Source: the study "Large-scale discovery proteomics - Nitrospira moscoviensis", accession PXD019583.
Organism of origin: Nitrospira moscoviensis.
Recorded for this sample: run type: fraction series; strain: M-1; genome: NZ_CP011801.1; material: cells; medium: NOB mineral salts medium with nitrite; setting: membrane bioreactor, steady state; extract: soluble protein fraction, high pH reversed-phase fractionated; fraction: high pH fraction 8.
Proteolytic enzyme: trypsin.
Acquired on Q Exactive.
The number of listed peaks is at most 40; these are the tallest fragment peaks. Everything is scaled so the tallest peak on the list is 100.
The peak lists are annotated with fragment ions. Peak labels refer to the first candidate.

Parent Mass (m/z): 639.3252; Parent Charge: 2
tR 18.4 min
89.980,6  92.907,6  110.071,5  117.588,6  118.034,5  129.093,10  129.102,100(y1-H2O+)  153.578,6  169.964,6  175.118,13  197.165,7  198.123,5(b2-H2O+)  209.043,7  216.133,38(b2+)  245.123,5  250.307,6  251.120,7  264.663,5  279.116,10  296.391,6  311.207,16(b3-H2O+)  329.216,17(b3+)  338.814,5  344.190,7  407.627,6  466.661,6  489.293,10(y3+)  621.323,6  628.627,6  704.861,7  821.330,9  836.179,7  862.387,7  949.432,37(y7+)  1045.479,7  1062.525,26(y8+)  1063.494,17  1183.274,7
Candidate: SKLSEEDRWK
ID confidence: highly likely
Lower-ranked matches: nothing close
Modifications: none; Precursor error: -4.2 ppm; Cleavages seen: 3 of 9; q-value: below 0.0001; Protein: Putative Cytochrome c (NITMOv2_0731, A0A0K2G980); Residues: 127-136; Taxon: Nitrospira moscoviensis; Neutral mass: 1276.636 Da